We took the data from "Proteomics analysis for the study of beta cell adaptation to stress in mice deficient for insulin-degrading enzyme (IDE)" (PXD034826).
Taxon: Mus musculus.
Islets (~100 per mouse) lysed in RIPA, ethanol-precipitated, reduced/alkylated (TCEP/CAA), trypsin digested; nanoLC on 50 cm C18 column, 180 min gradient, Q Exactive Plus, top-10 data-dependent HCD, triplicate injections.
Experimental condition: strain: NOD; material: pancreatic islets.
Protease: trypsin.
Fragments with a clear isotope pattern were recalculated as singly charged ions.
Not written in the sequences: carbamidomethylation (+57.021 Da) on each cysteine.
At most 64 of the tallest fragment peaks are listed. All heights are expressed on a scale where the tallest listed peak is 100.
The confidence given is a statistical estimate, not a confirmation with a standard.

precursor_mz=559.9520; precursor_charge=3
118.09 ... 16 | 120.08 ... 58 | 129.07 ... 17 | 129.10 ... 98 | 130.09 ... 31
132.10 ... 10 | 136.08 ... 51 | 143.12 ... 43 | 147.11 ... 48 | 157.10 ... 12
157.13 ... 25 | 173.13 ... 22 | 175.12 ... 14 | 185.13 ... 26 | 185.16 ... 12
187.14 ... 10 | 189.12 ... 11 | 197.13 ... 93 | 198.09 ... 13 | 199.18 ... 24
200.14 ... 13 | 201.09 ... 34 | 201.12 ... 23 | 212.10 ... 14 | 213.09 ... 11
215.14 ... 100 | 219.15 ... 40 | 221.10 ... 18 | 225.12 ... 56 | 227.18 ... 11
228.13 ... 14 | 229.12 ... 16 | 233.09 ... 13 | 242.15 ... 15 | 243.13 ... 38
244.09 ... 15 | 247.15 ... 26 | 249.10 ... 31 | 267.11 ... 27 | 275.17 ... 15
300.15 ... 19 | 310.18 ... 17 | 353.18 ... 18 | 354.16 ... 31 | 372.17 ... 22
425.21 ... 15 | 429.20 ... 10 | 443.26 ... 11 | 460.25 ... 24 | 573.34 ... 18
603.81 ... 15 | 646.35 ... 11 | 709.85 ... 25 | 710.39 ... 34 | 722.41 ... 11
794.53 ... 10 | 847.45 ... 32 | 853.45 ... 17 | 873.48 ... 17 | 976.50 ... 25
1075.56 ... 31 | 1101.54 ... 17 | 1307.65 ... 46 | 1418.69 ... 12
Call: ELQTMVEHHLGQQK
Match confidence: near certain
Modified residues: none
Chemical formula: C71H116N22O23S
Theoretical neutral mass: 1676.8304 Da
Mass error: +2.2 ppm
Share of listed intensity explained: 42%
Backbone bonds with an ion: 11 of 13
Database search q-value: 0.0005
Order not fixed by the main ion series: E1-L2, G11-Q12
Matched peaks: 147.11 = y1+ +K, 275.17 = y2+ +Q, 460.25 = y4+ +GQ, 573.34 = y5+ +L, 710.39 = y6+ +H, 847.45 = y7+ +H, 976.50 = y8+ +E, 1075.56 = y9+ +V, 603.81 = y10++ +M, 1307.65 = y11+ +T, 243.13 = b2+ +EL, 129.10 = y1-H2O+, 130.09 = y1-NH3+, 1418.69 = y12-NH3+, 709.85 = y12-NH3++, 225.12 = b2-H2O+, 353.18 = b3-H2O+, 354.16 = b3-NH3+, 215.14 = a2+